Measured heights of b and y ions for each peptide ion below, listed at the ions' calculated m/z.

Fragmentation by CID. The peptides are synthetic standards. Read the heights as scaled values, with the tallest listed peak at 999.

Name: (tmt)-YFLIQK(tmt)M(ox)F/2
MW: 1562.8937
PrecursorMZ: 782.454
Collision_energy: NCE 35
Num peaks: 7
393.234 500 b1
540.302 500 b2
626.397 999 b6++
653.386 999 b3
699.915 999 b7++
766.470 999 b4
911.522 500 y5

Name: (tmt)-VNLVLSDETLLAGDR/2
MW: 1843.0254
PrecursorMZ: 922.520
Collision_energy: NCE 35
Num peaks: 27
329.239 220 b1
347.167 40 y3
418.204 90 y4
443.282 589 b2
531.289 80 y5
556.366 789 b3
644.373 80 y6
655.434 989 b4
701.383 20 y13++
745.420 360 y7
768.518 599 b5
855.550 200 b6
874.463 999 y8
970.577 879 b7
989.490 200 y9
1076.522 659 y10
1099.620 240 b8
1189.606 939 y11
1200.667 160 b9
1288.674 509 y12
1313.751 150 b10
1401.758 170 y13
1426.835 160 b11
1497.873 110 b12
1515.801 480 y14
1554.894 20 b13
1669.921 250 b14

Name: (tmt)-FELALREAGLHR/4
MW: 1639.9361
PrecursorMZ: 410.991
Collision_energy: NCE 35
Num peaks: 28
156.593 100 y2++
175.119 90 y1
185.112 10 y5+++
213.135 40 y3++
241.645 50 y4++
277.164 230 y5++
312.178 320 y2
317.854 50 y8+++
341.685 240 y6++
377.239 140 b1
379.228 380 y10+++
419.736 60 y7++
425.262 50 y3
476.278 639 y8++
480.297 40 b6++
482.283 80 y4
489.615 70 b11+++
506.281 659 b2
511.796 999 y9++
544.819 430 b7++
553.320 10 y5
568.338 240 y10++
580.337 70 b8++
608.848 639 b9++
619.365 240 b3
632.860 20 y11++
665.390 180 b10++
690.402 30 b4

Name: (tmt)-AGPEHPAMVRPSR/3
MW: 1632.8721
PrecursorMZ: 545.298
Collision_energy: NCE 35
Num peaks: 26
175.119 40 y1
301.207 60 b1
358.229 60 b2
359.204 90 y3
361.195 240 b5++
373.211 20 y6++
408.729 20 y7++
409.722 70 b6++
445.240 120 b7++
455.282 30 b3
457.255 400 y8++
510.760 70 b8++
515.305 50 y4
525.785 999 y9++
560.295 70 b9++
584.324 549 b4
590.306 10 y10++
614.373 40 y5
638.833 150 y11++
667.343 140 y12++
686.872 10 b11++
721.383 380 b5
730.388 180 b12++
745.414 50 y6
816.451 20 y7
913.504 60 y8

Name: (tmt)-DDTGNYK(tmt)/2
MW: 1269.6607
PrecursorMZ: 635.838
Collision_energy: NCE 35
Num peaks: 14
345.197 310 b1
376.276 280 y1
406.229 30 y5++
460.224 999 b2
463.743 70 y6++
539.339 170 y2
561.272 220 b3
618.293 729 b4
653.382 110 y3
710.403 200 y4
732.336 140 b5
811.451 929 y5
895.399 130 b6
926.478 300 y6

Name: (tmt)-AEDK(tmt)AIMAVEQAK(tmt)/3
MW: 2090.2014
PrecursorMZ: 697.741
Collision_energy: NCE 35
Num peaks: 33
301.207 30 b1
376.276 280 y1
402.245 10 y5++
430.250 60 b2
447.313 290 y2
451.771 90 b4++
487.290 350 b5++
543.832 719 b6++
545.277 509 b3
559.826 30 y8++
575.371 330 y3
595.344 70 y9++
609.352 869 b7++
644.870 999 b8++
704.414 310 y4
758.926 659 b10++
773.973 739 y10++
803.482 220 y5
822.955 460 b11++
831.487 120 y11++
858.474 270 b12++
874.520 250 y6
896.008 90 y12++
902.535 10 b4
973.572 40 b5
1005.560 260 y7
1086.656 50 b6
1118.644 50 y8
1189.681 30 y9
1217.696 20 b7
1288.734 30 b8
1387.802 30 b9
1516.844 10 b10

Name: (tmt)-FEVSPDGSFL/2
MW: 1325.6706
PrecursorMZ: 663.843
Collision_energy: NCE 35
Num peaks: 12
279.170 434 y2
377.239 43 b1
506.281 130 b2
605.350 825 b3
635.304 782 y6
692.382 869 b4
722.336 478 y7
904.461 87 b6
950.447 43 y9
961.483 130 b7
1048.515 999 b8
1195.583 43 b9